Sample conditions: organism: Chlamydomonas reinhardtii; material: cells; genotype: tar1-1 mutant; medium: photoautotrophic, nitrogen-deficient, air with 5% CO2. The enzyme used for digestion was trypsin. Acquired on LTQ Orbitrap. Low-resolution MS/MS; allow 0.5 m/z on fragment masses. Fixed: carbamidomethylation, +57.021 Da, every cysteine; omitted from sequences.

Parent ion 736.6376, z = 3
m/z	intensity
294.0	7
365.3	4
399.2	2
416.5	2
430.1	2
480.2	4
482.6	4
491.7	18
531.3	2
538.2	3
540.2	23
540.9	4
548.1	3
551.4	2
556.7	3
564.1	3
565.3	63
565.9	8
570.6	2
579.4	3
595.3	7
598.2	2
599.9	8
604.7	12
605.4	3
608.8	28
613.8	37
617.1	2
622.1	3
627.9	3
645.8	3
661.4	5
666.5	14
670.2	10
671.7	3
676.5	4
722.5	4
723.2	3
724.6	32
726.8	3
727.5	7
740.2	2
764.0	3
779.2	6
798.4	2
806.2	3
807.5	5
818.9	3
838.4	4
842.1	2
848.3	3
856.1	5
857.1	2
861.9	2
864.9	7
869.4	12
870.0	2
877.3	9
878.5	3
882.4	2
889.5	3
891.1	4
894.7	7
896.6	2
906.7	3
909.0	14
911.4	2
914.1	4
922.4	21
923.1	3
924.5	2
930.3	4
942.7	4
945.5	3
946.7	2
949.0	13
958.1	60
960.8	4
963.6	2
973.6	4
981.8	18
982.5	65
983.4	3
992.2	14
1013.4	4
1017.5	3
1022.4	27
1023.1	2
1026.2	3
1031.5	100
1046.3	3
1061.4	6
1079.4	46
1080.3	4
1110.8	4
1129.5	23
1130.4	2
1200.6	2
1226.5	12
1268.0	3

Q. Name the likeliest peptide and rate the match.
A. RLPEEDELFSDS[Phospho]DDDAFK (99%)

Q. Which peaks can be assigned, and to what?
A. 365.3 y3 | 480.2 y4 | 540.2 y9^2+ | 565.3 b9^2+ | 595.3 y5 | 599.9 b10-H2O^2+ | 604.7 y10-H2O^2+ | 608.8 b10^2+ | 613.8 y10^2+ | 666.5 b11^2+ | 670.2 y11^2+ | 864.9 b14^2+ | 869.4 b7 | 877.3 y7 | 878.5 y7 isotope | 909.0 b16-H3PO4^2+ | 922.4 b15^2+ | 949.0 b16-H2O^2+ | 958.1 b16^2+ | 982.5 b8 | 983.4 b8 isotope | 992.2 y8 | 1022.4 b17-H2O^2+ | 1031.5 b17^2+ | 1079.4 y9 | 1080.3 y9 isotope | 1129.5 b9 | 1130.4 b9 isotope | 1226.5 y10

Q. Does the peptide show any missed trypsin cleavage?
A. 1 found, after R1.

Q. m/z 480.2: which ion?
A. Ion: y4. m/z: 480.2. Corresponds to the last 4 residues (DAFK), charge 1+.